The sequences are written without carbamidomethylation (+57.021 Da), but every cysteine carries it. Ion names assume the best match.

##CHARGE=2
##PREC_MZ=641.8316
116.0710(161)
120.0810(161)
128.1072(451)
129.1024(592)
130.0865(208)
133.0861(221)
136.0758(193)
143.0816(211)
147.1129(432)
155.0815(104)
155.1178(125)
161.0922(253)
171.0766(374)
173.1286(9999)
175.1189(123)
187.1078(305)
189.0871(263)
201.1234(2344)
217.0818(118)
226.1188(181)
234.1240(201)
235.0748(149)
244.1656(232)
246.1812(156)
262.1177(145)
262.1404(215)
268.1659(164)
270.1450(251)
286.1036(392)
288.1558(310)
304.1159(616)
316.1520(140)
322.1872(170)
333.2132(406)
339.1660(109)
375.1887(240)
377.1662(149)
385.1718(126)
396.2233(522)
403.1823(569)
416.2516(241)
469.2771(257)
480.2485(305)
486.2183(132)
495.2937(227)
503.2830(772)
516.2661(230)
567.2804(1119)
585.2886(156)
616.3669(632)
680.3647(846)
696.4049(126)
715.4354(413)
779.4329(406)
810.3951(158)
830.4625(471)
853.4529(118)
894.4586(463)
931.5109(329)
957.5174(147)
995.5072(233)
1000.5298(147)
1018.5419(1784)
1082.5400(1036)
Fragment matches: 129.1024: y1-H2O; 130.0865: y1-NH3; 147.1129: y1; 161.0922: int ST-CO; 171.0766: int ST-H2O; 173.1286: a2; 187.1078: int VS; 189.0871: int ST; 201.1234: b2; 217.0818: int TD; 235.0748: int SM(+15.99); 246.1812: y2; 270.1450: b3-H2O; 286.1036: int STD-H2O; 288.1558: b3; 304.1159: int STD; 316.1520: int TDV; 333.2132: y3; 403.1823: int VSTD; 416.2516: y4-CH4SO; 480.2485: y4; 486.2183: b5-H2O; 503.2830: y5-CH4SO; 567.2804: y5; 585.2886: b6-H2O; 616.3669: y6-CH4SO; 680.3647: y6; 715.4354: y7-CH4SO; 779.4329: y7; 830.4625: y8-CH4SO; 894.4586: y8; 931.5109: y9-CH4SO; 995.5072: y9; 1018.5419: y10-CH4SO; 1082.5400: y10
Rank 1: TVSTDVISM(+15.99)SVK
Match confidence: 99%
Modifications: oxidation on M9; Mass error: +0.0 ppm; Intensity explained: 83%; Backbone bonds with an ion: 10 of 11; Precursor neutral mass: 1281.649 Da

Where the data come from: Organisms in this study: Spodoptera frugiperda and Trichoplusia ni. Experimental condition: strain: Sf21; material: cells; extract: tryptic peptides, high pH reversed-phase prefractionated; method: MaxQuant Andromeda peak list, HCD FTMS. Enzymatic digestion was performed using trypsin. These are deconvoluted peaks, so an ion of higher charge, the precursor included, can appear at its 1+ m/z.